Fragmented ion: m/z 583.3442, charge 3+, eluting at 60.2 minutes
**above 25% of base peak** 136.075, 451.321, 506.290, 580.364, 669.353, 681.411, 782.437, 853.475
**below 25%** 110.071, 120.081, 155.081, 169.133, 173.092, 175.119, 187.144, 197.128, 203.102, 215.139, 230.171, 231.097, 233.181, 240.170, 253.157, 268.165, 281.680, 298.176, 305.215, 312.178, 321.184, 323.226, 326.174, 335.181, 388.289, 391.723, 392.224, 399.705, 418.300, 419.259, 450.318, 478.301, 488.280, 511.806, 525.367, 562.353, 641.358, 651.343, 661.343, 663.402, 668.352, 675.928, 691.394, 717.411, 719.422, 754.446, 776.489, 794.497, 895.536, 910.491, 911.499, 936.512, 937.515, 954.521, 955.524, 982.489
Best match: (+304.21)-NSYLATLTEK(+304.21) (prob. 99%)
PTMs: a TMTpro tag on the N-terminus and a TMTpro tag on K10 | Formula: C66[13C]14H132N14[15N]4O24 | Calculated monoisotopic mass: 1747.0013 Da | Error: +5.4 ppm | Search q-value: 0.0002 | Source protein: E3 ubiquitin-protein ligase RFWD3 (RFWD3, Q6PCD5) | Residues: 757-766 | Taxon: Homo sapiens | Neutral mass: 1747.011 Da | Order not fixed by the main ion series: none
Identified fragments:
136.075: imm. Y
155.081: int. AT-H2O
173.092: int. AT
187.144: int. TL-CO
197.128: int. TL-H2O
203.102: int. TE-CO
215.139: int. TL
231.097: int. TE
281.680: y2-H2O 2+
305.215: whole tag
419.259: b1
451.321: y1
488.280: b2-H2O
506.290: b2
562.353: y2-H2O
580.364: y2
641.358: a3
651.343: b3-H2O
663.402: y3-H2O
669.353: b3
681.411: y3
754.446: a4
776.489: y4-H2O
782.437: b4
794.497: y4
853.475: b5
895.536: y5
936.512: b6-H2O
937.515: b6-H2O isotope
954.521: b6

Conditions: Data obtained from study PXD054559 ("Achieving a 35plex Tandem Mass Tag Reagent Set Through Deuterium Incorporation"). The sample material stems from Homo sapiens. Experimental condition: material: cells. Cleaved with trypsin. Which fragmentation method? HCD.